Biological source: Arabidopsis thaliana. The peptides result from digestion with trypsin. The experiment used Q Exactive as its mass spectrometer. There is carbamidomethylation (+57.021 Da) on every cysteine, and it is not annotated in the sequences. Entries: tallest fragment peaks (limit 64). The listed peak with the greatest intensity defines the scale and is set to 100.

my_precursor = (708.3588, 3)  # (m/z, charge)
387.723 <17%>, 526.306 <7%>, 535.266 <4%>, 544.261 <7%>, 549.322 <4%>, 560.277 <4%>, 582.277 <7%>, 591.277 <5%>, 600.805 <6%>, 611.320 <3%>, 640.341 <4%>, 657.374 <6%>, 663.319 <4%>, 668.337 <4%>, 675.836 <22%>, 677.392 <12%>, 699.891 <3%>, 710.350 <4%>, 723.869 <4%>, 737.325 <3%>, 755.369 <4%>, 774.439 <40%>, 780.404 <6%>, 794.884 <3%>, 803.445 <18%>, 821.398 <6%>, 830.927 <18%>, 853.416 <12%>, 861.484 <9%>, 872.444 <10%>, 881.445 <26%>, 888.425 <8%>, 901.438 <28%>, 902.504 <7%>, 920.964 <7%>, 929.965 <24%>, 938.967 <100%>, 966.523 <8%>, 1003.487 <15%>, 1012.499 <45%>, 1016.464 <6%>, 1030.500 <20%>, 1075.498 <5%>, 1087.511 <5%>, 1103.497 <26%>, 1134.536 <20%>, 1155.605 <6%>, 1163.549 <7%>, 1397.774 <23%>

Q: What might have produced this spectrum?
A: VFDTTLRDGEQSPGATLTSK, probability 99%

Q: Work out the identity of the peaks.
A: y8^2+ (387.723) | y5 (549.322) | y7 (677.392) | y14^2+ (723.869) | y8 (774.439) | y15^2+ (780.404) | y16^2+ (830.927) | y9 (861.484) | y17-H2O^2+ (872.444) | y17^2+ (881.445) | y18-H2O^2+ (929.965) | y18^2+ (938.967) | y19-H2O^2+ (1003.487) | y19^2+ (1012.499) | b10 (1134.536)

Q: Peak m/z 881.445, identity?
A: m/z 881.445 is due to y17^2+, that is, the last 17 residues (TTLRDGEQSPGATLTSK), charge 2+.

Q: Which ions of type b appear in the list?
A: b10.

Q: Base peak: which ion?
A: That peak, m/z 938.967, is y18^2+: the last 18 residues (DTTLRDGEQSPGATLTSK), charge 2+.